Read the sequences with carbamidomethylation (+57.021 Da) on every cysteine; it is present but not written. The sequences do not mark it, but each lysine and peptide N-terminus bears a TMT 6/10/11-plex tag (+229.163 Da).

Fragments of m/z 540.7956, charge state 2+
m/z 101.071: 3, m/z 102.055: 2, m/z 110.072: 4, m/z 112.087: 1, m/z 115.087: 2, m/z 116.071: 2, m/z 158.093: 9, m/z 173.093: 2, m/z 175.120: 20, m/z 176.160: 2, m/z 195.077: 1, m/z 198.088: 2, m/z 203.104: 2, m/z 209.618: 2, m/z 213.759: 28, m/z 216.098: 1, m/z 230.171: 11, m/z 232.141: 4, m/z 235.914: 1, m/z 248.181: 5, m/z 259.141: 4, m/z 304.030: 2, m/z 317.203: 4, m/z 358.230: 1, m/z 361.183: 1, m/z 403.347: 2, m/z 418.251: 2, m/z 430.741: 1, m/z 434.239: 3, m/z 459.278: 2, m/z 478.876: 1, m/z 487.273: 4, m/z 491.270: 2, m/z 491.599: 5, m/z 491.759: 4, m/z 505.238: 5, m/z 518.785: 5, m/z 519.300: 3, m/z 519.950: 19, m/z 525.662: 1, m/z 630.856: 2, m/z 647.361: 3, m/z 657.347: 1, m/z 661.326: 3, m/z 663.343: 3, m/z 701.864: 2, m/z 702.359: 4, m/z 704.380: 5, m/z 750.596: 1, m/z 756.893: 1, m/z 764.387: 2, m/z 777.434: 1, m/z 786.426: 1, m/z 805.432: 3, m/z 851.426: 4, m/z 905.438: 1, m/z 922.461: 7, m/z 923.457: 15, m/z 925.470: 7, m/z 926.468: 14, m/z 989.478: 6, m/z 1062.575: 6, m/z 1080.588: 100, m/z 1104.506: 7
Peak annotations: 1080.588 precursor; 175.120 y1; 230.171 tag ion; 158.093 y1-17; 704.380 b5; 317.203 b1; 259.141 y2-17; 101.071 imm Q; 434.239 y4; 663.343 y6; 647.361 b4; 805.432 b6; 519.300 b3; 418.251 b2; 764.387 y7; 777.434 a6; 112.087 imm R-17
Proposed sequence: STTQGTTR 99%
Mods: only the fixed ones
Precursor mass error: -0.7 ppm
Share of listed intensity explained: 48%
Bond coverage: 7 of 7
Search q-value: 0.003
Source protein: Sciellin (SCEL, O95171)
Measured neutral mass: 1079.577 Da
Order not shown by the fragments: none

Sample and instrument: Organism(s): Homo sapiens. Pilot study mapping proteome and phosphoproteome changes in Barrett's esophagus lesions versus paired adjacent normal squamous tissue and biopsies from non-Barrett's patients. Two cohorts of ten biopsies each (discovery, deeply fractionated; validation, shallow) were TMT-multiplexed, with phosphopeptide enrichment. Sample details: material: esophageal biopsy; multiplexed: Barrett's esophagus, paired adjacent normal and non-Barrett's control biopsies. The proteins had been digested by trypsin. Analysis was carried out on Q Exactive HF-X. The peak lists were processed by MaxQuant, which moves fragments of known charge to their 1+ m/z.